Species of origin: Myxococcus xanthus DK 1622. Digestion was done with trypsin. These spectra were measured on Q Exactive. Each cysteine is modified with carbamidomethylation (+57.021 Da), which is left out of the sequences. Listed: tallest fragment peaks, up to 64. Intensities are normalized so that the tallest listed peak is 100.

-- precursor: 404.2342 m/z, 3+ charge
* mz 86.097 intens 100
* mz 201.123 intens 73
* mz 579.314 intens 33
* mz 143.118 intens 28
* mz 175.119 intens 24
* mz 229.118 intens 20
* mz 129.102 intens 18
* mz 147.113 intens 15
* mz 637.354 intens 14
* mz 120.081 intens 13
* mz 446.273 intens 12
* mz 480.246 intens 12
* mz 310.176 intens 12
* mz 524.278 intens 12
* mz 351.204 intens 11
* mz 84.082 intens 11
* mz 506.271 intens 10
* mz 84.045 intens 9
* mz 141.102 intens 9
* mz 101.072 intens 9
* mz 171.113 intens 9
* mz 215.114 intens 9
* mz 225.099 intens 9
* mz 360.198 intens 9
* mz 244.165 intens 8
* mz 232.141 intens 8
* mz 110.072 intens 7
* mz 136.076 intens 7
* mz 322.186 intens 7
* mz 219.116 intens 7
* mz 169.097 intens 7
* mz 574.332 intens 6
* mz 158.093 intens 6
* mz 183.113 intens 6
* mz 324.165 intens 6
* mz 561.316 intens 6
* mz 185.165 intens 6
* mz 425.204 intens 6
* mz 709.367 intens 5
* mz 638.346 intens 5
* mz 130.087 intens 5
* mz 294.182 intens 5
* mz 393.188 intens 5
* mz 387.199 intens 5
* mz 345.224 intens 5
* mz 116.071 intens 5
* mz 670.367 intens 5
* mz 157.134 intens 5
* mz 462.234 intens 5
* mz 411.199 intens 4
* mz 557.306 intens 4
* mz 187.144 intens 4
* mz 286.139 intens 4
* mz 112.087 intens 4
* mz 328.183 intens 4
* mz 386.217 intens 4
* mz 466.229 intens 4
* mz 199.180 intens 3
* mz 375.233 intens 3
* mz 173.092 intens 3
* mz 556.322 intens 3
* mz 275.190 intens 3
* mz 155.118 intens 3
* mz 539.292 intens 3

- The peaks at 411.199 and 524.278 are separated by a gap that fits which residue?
  The residue mass of leucine or isoleucine (L/I) is 113.084, which matches the gap of 113.079.

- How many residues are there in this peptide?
  Residue count: 11.

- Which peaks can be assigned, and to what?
  175.119  y1 +R
232.141  y2 +G
345.224  y3 +I
446.273  y4 +T
574.332  y5 +Q
225.099  b2 +SH
324.165  b3 +V
411.199  b4 +S
524.278  b5 +L
158.093  y1-NH3
215.114  y2-NH3
556.322  y5-H2O
557.306  y5-NH3
393.188  b4-H2O
506.271  b5-H2O
84.045  immonium Q-NH3
86.097  immonium L/I
101.072  immonium Q
110.072  immonium H
112.087  immonium R-NH3

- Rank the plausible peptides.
  SHVSLIQTIGR
Confidence: confident, 99%
Could also be: none

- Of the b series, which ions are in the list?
  b2, b3, b4 and b5.

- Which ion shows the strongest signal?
  Assignment for m/z 86.097: immonium L/I, i.e. the immonium ion of leucine or isoleucine.

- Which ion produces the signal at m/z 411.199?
  m/z 411.199 is b4: the first 4 residues (SHVS), charge 1+.

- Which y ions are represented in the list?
  y1, y2, y3, y4 and y5.